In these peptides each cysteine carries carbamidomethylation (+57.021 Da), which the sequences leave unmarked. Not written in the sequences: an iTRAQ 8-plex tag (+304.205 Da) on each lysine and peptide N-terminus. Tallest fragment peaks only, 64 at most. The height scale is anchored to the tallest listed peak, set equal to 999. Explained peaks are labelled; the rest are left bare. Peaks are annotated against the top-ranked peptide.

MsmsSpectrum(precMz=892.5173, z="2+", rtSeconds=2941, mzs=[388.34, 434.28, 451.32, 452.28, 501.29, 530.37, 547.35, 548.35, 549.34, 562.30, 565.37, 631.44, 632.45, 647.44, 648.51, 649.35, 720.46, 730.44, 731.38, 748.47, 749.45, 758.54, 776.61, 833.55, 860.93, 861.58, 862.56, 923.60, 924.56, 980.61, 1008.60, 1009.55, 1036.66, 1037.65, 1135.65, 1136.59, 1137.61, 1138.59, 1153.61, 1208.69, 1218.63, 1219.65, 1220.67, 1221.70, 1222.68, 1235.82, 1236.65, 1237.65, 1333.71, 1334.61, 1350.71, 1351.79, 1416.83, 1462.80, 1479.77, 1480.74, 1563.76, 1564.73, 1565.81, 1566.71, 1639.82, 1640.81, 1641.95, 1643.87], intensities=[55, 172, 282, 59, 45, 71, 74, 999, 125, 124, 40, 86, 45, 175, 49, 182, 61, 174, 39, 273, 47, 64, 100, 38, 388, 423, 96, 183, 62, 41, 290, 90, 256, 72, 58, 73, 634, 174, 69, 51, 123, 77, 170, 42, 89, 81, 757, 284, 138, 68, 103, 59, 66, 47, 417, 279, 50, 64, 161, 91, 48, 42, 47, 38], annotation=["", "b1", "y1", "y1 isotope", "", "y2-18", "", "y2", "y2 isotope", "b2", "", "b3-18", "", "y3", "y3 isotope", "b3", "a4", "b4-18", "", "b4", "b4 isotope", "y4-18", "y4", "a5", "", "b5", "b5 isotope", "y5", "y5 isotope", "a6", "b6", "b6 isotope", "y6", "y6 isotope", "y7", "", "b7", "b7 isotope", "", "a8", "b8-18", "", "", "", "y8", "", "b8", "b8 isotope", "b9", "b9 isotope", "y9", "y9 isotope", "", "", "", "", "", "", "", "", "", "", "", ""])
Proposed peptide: EQSVLFEVPK (0.99)
PTMs: only the fixed ones | Chemical formula: C68[13C]14H134N18[15N]2O23 | Monoisotopic mass: 1783.0341 Da | Share of listed intensity explained: 74% | Bonds covered: 9 of 9 | Protein: Synaptotagmin-like protein 4 (Sytl4, Q8VHQ7) | Protein positions: 178-187 | Observed mass: 1783.020 Da | Residues the ladder does not order: none

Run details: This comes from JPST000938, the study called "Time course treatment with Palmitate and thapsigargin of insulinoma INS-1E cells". Sample from Rattus rattus. Recorded for this sample: material: INS-1E insulinoma cells; strain: INS-1E. Protease: trypsin. Acquisition details: instrument LTQ Orbitrap Velos, fragmentation CID. Fragment masses are of low resolution, good to about 0.5 m/z.